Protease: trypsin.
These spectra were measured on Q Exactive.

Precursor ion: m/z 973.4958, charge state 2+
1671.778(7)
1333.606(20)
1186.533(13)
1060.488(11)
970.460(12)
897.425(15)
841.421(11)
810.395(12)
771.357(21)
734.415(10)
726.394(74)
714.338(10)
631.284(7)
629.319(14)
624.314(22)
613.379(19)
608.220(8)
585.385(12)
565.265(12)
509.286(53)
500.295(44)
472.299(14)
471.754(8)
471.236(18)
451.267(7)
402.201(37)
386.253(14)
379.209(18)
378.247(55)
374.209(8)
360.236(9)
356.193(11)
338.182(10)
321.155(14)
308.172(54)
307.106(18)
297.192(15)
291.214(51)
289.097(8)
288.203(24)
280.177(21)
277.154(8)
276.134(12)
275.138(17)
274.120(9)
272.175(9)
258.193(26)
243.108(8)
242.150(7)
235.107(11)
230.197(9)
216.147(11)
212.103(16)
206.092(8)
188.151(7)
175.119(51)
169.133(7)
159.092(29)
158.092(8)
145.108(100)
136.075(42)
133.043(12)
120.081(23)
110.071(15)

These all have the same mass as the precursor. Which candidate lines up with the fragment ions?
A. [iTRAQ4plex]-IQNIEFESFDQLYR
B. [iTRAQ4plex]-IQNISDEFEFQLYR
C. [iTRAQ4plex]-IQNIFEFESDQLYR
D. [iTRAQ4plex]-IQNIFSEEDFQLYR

[iTRAQ4plex]-IQNIFSEEDFQLYR, listed as D. Compare the matched b and y ions: 9 for A, 9 for B, 9 for C and 12 for D.

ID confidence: confident, 99%
Fragment ions: 175.119 (y1); 338.182 (y2); 451.267 (y3); 726.394 (y5); 841.421 (y6); 970.460 (y7); 1186.533 (y9); 1333.606 (y10); 258.193 (b1); 386.253 (b2); 500.295 (b3); 613.379 (b4); 158.092 (y1-NH3); 321.155 (y2-NH3); 1671.778 (y13-NH3); 230.197 (a1); 472.299 (a3); 585.385 (a4); 356.193 (internal-QNI); 120.081 (immonium F); 136.075 (immonium Y); 145.108 (intact tag)